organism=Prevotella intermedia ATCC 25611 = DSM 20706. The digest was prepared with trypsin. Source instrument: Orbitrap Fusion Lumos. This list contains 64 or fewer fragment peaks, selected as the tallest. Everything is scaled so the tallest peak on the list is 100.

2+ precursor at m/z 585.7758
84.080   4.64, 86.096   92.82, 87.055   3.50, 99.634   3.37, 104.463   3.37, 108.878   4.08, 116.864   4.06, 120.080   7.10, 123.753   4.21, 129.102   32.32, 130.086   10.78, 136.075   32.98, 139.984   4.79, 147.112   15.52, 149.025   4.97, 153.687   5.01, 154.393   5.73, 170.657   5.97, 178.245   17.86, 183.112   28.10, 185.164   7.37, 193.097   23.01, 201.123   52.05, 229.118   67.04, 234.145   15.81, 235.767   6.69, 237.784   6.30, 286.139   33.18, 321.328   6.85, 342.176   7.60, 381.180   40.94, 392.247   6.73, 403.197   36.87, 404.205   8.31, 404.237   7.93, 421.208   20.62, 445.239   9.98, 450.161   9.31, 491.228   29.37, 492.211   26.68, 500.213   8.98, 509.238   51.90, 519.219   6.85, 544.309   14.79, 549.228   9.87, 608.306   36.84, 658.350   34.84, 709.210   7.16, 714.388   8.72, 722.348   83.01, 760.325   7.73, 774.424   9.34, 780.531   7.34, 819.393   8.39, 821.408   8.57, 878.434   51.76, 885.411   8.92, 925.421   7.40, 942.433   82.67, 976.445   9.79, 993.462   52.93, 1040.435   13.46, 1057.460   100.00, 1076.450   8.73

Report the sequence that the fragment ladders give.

Precursor (2+) at m/z 585.7758: neutral mass 1169.537 Da.

With water plus a proton (19.018) as the starting point, the y ladder from the C-terminus reads:
y1 147.112: +128.094 = K
y2 234.145: +87.033 = S
y3 381.180: +147.035 = M(+15.99)
y4 509.238: +128.058 = Q
y5 608.306: +99.068 = V
y6 722.348: +114.042 = N
y7 885.411: +163.063 = Y
y8 942.433: +57.022 = G
y9 1057.460: +115.027 = D
From the last y ion to the intact peptide (MH+): 113.08 = L/I

The b ladder begins at 1.007 (a proton) and is read from the N-terminus:
b2 229.118: +228.111 = possibly D + L/I, or E + V, or M + P (order not shown)
b3 286.139: +57.021 = G

The match is IDGYNVQM(+15.99)SK (calculated mass 1169.539 Da). Caveat: nothing in these steps tells L from I.

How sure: 0.99
What each peak is: 1057.46 = y9, 86.10 = immonium L/I, 722.35 = y6, 942.43 = y8, 229.12 = b2, 993.46 = y9-CH4SO, 201.12 = a2, 509.24 = y4, 878.43 = y8-CH4SO, 381.18 = y3, 608.31 = y5, 658.35 = y6-CH4SO, 286.14 = b3, 136.08 = immonium Y, 129.10 = y1-H2O, 491.23 = y4-H2O, 492.21 = y4-NH3, 234.15 = y2, 147.11 = y1, 544.31 = y5-CH4SO, 1040.44 = y9-NH3, 130.09 = y1-NH3, 445.24 = y4-CH4SO, 450.16 = internal-DGYN, 885.41 = y7, 821.41 = y7-CH4SO, 342.18 = internal-NVQ, 84.08 = immonium K-NH3, 87.06 = immonium N